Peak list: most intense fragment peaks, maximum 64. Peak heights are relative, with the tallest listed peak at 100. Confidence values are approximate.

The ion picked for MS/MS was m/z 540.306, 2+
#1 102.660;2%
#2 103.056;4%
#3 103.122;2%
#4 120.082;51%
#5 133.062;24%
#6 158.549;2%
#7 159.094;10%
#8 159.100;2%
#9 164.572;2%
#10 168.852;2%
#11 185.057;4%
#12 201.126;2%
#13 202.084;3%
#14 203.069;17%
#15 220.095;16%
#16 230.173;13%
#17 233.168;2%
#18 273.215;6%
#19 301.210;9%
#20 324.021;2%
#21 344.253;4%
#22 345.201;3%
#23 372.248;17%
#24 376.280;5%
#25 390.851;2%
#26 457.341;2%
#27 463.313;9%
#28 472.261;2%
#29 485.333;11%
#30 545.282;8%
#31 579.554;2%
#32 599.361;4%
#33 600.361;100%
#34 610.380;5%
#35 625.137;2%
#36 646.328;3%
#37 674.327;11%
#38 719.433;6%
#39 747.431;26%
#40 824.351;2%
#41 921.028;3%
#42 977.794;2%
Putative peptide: [+229.1629]-AAIDFLSN (confidence 99%)
Molecular formula: C46[13C]4H79N10[15N]O15
Calculated mass: 1078.5862 Da
Bond coverage: 7 of 7
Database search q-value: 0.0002
Protein match: Heat shock 70 kDa protein 12B (Hspa12b, Q9CZJ2)
Fragment ions:
b4	600.361
immonium F	120.082
b5	747.431
y1	133.062
b2	372.248
y2-NH3	203.069
y2	220.095
cleaved tag	230.173
b3	485.333
b1	301.210
a5	719.433
a1	273.215
a2	344.253
y2-H2O	202.084
a3	457.341
int(LS)	201.126

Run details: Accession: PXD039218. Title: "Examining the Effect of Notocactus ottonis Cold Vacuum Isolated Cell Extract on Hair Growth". The sample: organism: Mus musculus; material: skin; treatment: vehicle (propylene glycol, ethanol, water); time: 1 week; fraction: 4. Digestion was done with trypsin. Acquired on Q Exactive with HCD.